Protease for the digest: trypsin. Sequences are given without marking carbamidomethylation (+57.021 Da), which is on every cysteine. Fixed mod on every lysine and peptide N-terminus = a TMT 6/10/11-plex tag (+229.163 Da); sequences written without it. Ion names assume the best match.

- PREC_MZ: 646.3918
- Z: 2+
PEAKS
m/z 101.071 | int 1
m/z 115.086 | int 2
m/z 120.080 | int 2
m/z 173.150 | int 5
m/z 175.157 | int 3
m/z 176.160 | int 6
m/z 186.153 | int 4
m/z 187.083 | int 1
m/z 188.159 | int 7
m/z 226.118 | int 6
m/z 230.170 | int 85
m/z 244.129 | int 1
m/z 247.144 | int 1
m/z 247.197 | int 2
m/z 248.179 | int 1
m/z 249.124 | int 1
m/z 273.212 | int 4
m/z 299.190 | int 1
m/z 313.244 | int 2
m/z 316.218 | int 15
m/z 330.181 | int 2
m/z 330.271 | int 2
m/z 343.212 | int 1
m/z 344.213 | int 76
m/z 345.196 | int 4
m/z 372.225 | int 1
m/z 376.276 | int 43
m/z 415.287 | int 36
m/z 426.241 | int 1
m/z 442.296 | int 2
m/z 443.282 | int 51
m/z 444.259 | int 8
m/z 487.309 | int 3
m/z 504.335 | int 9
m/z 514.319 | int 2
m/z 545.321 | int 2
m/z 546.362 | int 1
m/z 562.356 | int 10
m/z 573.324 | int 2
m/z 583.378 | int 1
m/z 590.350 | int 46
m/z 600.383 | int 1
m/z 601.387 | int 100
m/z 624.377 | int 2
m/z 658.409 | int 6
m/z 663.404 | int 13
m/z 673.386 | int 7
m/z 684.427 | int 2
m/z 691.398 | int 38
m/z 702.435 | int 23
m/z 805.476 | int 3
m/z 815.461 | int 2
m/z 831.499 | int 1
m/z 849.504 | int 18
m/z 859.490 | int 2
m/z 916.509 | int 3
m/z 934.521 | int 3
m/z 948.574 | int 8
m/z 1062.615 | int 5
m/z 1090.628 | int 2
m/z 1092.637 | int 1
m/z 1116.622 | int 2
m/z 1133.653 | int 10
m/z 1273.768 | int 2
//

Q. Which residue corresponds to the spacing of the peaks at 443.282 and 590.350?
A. They sit 147.068 apart, and that matches phenylalanine (F) (residue mass 147.068).

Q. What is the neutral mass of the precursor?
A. M = (m/z − 1.00728) × 2 = 1290.769 Da.

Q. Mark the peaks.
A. 376.276 y1, 504.335 y2, 601.387 y3, 702.435 y4, 849.504 y5, 948.574 y6, 344.213 b1, 443.282 b2, 590.350 b3, 691.398 b4, 916.509 b6, 487.309 y2-NH3, 583.378 y3-H2O, 684.427 y4-H2O, 831.499 y5-H2O, 573.324 b3-NH3, 673.386 b4-H2O, 316.218 a1, 415.287 a2, 562.356 a3, 663.404 a4, 226.118 PQ internal, 247.144 VF internal, 249.124 FT internal, 101.071 Q immonium, 120.080 F immonium, 230.170 whole tag

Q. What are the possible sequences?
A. NVFTPQK
How sure: 99%

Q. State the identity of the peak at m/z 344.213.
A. mz=344.213; ion=b1; description=the first residue (N), charge 1+